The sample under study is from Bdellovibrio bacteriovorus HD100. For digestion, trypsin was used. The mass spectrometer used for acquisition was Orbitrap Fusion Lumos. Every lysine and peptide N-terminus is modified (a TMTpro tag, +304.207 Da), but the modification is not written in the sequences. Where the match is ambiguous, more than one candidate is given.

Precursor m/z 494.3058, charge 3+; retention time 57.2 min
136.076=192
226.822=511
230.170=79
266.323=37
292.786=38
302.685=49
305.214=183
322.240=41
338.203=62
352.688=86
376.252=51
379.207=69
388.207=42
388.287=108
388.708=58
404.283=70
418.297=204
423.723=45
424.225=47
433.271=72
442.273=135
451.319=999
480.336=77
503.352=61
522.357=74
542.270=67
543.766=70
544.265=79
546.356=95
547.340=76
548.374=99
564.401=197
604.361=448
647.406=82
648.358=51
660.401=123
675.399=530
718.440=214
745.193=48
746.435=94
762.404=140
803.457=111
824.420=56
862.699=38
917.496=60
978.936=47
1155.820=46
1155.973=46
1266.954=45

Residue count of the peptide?
Length: 9 residues.

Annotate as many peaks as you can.
305.21 intact tag | 418.30 b(1)+ | 451.32 y(1)+ | 547.34 b(2)+ | 564.40 y(2)+ | 604.36 b(3)+ | 647.41 a(4)+ | 675.40 b(4)+ | 718.44 y(4)-NH3+ | 746.44 b(5)+ | 803.46 b(6)+ | 917.50 b(7)+

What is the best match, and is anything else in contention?
LEGAAGNLK
Posterior probability: 99%
Alternatives: none